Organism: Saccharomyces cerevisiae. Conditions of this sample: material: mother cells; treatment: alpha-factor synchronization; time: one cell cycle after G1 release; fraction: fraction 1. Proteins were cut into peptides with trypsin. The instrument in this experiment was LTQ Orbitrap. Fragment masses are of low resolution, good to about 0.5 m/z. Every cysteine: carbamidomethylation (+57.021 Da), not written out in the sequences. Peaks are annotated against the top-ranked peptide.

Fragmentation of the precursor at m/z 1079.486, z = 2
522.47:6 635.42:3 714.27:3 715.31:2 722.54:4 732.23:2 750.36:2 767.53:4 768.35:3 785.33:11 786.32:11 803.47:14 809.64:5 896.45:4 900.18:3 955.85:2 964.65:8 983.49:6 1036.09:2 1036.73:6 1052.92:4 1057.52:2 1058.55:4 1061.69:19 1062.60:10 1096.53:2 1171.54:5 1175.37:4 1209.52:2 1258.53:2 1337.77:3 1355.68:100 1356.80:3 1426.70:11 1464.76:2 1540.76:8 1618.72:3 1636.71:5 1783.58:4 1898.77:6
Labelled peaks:
y13	1355.68
b7	803.47
y14	1426.70
b7-H2O	785.33
y18^2	964.65
y15	1540.76
y4	522.47
b18	1898.77
y9	983.49
y11	1171.54
b16	1636.71
y7	809.64
b11	1175.37
y8	896.45
y6	722.54
y13+i	1356.80
y13-H2O	1337.77
y5	635.42
b6-H2O	714.27
b16-H2O	1618.72
y12	1258.53
b10-NH3	1057.52
b6	732.23
Match: TEEEENAPSSTSSSSIFDIK 99%
Mods: none
Calculated monoisotopic mass: 2156.9597 Da
Share of listed intensity explained: 73%
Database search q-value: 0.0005